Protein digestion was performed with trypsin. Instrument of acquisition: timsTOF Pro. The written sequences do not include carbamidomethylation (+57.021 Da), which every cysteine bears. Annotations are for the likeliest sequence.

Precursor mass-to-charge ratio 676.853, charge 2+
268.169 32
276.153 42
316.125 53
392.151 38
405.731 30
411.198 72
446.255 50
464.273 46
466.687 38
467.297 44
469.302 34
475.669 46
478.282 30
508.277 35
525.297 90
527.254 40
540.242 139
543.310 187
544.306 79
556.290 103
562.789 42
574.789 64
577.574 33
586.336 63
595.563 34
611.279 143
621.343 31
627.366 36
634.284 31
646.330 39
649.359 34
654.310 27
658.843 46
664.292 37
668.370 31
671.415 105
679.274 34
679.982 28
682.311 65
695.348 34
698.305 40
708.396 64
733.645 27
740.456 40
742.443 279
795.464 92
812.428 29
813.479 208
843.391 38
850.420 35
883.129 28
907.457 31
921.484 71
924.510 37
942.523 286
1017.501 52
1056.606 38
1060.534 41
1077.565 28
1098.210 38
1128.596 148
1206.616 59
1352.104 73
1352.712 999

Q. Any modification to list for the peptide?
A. Yes. Present: cyclisation to pyroglutamate on the N-terminus.

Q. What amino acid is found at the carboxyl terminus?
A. Lysine, i.e. K.

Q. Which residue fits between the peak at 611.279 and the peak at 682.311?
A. The two peaks differ by 71.032; this matches alanine (A), residue mass 71.037.

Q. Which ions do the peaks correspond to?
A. y2+ +EK at 276.153, y4+ +AV at 446.255, y5+ +P at 543.310, y6+ +K at 671.415, y7+ +A at 742.443, y8+ +A at 813.479, y9+ +E at 942.523, y10+ +W at 1128.596, y11++ +L at 621.343, b3+ +(-17.03)-QLW at 411.198, b4+ +E at 540.242, b5+ +A at 611.279, b6+ +A at 682.311, b8+ +KP at 907.457, b10+ +AV at 1077.565, b11+ +E at 1206.616, y5-H2O+ at 525.297, y8-H2O+ at 795.464, y9-H2O+ at 924.510, y10-NH3++ at 556.290, b6-H2O+ at 664.292, b10-NH3+ at 1060.534, precursor+ at 1352.712, int(WE) at 316.125

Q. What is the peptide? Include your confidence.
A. (-17.03)-QLWEAAKPAVEK - fairly high, 90%